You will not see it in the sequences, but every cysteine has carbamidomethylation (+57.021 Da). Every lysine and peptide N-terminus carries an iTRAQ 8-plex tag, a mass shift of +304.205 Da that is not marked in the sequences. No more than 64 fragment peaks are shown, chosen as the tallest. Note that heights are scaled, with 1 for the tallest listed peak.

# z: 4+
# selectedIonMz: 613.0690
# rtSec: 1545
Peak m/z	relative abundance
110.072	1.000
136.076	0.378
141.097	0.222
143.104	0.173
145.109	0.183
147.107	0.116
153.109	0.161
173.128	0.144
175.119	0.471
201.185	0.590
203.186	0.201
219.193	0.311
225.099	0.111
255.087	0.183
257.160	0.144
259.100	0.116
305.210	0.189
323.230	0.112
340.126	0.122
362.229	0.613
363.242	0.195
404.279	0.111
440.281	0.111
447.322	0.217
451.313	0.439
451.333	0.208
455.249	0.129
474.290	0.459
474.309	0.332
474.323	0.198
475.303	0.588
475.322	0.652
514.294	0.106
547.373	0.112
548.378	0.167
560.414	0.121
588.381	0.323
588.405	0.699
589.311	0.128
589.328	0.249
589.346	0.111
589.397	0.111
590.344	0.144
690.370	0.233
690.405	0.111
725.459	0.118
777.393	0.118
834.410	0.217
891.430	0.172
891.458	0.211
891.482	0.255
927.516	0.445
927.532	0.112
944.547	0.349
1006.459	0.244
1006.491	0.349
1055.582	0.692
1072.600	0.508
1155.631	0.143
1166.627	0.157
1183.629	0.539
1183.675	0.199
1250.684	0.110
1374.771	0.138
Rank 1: GLLHSDQELFNGGSTDSLVR
Reliability: firm, 98%
Close rivals: none
Modifications: only the fixed ones
Formula: C98[13C]7H169N30[15N]O36
Mass error: -3.4 ppm
Intensity explained: 38%
Bond coverage: 11 of 19
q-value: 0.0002
Observed mass: 2448.247 Da
Peaks accounted for:
175.119 y(1)+
474.309 y(4)+
589.328 y(5)+
690.370 y(6)+
891.458 y(9)+
362.229 b(1)+
475.322 b(2)+
588.405 b(3)+
725.459 b(4)+
927.516 b(6)+
1055.582 b(7)+
257.160 y(2)-NH3+
1166.627 b(8)-H2O+
447.322 a(2)+
560.414 a(3)+
340.126 internal-HSD
110.072 H immonium

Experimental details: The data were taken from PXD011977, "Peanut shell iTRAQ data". The origin of the sample is Arachis hypogaea. Experimental condition: run type: fraction series; material: shell; extract: high-pH reversed-phase peptide fraction; itraq channels: mixed treatment conditions. Protein cleavage by trypsin. The instrument used was TripleTOF 5600.